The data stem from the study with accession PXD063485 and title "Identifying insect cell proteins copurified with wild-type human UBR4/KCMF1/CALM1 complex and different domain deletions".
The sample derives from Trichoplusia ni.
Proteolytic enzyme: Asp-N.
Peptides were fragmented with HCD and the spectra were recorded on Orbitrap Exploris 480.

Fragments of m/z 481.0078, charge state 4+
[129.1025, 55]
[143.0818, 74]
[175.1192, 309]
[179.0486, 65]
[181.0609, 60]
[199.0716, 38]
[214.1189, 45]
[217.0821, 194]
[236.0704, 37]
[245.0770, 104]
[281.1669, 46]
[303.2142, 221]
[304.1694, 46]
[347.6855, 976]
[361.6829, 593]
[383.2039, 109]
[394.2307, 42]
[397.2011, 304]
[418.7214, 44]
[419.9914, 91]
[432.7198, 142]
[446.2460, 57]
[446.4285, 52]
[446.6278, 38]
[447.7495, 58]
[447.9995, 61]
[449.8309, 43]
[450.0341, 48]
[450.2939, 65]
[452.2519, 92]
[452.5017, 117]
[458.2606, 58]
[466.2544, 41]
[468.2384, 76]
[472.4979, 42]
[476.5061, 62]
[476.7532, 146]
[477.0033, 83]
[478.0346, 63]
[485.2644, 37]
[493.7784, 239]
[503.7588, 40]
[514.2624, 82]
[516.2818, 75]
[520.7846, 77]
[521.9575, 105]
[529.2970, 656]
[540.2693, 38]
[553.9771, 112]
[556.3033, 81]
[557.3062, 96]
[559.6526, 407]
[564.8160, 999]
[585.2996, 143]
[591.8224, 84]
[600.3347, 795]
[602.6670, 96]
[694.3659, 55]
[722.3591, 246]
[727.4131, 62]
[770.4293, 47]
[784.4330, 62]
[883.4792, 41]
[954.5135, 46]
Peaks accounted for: 143.0818 = internal AA, 175.1192 = y1+, 214.1189 = internal AAA, 217.0821 = a2+, 245.0770 = b2+, 303.2142 = y2+, 361.6829 = b6++, 394.2307 = y6++, 397.2011 = b7++, 419.9914 = y15++++, 432.7198 = b8++, 446.2460 = y12+++, 452.2519 = y16++++, 452.5017 = y16++++ isotope, 458.2606 = y7++, 468.2384 = b9++, 476.5061 = parent-H2O++++, 476.7532 = parent-NH3++++, 477.0033 = parent-NH3++++ isotope, 485.2644 = y8-NH3++, 493.7784 = y8++, 503.7588 = b10++, 514.2624 = b4+, 520.7846 = y9-NH3++, 521.9575 = y14+++, 529.2970 = y9++, 540.2693 = b15+++, 556.3033 = y10-NH3++, 557.3062 = a5+, 559.6526 = y15+++, 564.8160 = y10++, 585.2996 = b5+, 591.8224 = y11-NH3++, 600.3347 = y11++, 602.6670 = y16+++, 694.3659 = a6+, 722.3591 = b6+, 770.4293 = y6-NH3+
Proposed peptide: DELRAHAAAAQAQREKR - 99%
Modified residues: none
Molecular formula: C78H133N31O26
Theoretical neutral mass: 1920.0038 Da
Backbone bonds with an ion: 13 of 16